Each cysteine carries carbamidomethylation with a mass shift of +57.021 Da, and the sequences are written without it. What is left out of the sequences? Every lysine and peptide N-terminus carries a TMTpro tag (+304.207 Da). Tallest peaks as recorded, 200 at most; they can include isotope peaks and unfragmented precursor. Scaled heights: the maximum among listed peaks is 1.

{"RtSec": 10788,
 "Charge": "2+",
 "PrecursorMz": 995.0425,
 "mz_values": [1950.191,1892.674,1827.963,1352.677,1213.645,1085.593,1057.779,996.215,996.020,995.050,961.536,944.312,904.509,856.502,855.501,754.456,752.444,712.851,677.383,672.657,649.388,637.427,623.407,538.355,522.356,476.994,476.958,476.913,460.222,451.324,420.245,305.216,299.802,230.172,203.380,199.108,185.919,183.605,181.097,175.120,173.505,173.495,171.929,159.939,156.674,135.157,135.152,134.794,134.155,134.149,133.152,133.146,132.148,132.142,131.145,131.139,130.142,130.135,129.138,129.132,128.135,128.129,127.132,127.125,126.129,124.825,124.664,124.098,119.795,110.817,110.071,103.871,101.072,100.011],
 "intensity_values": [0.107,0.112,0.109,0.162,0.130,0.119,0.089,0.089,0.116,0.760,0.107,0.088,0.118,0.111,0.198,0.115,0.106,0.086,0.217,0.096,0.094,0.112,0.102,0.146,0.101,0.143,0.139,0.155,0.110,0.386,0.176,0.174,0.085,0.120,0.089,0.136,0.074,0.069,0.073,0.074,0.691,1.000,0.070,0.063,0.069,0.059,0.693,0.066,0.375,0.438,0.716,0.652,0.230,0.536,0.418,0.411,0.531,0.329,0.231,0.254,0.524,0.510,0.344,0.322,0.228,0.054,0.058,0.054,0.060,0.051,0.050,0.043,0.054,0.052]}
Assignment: DLGSVQGFEDVSK (almost certain, 99%)
Mods: only the fixed ones
Elemental formula: C75[13C]14H143N17[15N]4O29
Theoretical neutral mass: 1988.0712 Da
Intensity explained: 67%
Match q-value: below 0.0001
Protein: Zinc finger CCCH domain-containing protein 13 (Zc3h13, E9Q784)
Location: 1481-1493
Taxon: Mus musculus
Precursor neutral mass: 1988.070 Da
Order not shown by the fragments: L2-S4, F8-E9
Ions assigned: imm(Q) at 101.072; tag reporter at 126.129; tag reporter at 127.125; tag reporter at 127.132; tag reporter at 128.129; tag reporter at 128.135; tag reporter at 129.132; tag reporter at 129.138; tag reporter at 130.135; tag reporter at 130.142; tag reporter at 131.139; tag reporter at 131.145; tag reporter at 132.142; tag reporter at 132.148; tag reporter at 133.146; tag reporter at 133.152; tag reporter at 134.149; tag reporter at 134.155; tag reporter at 135.152; tag reporter at 135.157; cleaved tag at 305.216; b1 at 420.245; y1 at 451.324; y2 at 538.355; y3 at 637.427; a4 at 649.388; b4 at 677.383; y4 at 752.444; b6 at 904.509; b7 at 961.536; precursor++ at 995.050; y7 at 1085.593; y8 at 1213.645; b10 at 1352.677

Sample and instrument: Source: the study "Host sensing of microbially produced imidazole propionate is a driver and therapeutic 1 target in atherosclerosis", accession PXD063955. This one is from Mus musculus. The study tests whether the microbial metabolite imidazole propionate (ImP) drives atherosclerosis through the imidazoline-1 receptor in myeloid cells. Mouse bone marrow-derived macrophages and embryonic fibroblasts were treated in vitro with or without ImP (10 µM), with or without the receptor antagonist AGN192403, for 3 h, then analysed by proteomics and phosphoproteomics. Digested with trypsin. Instrument = Orbitrap Fusion; fragmentation = HCD.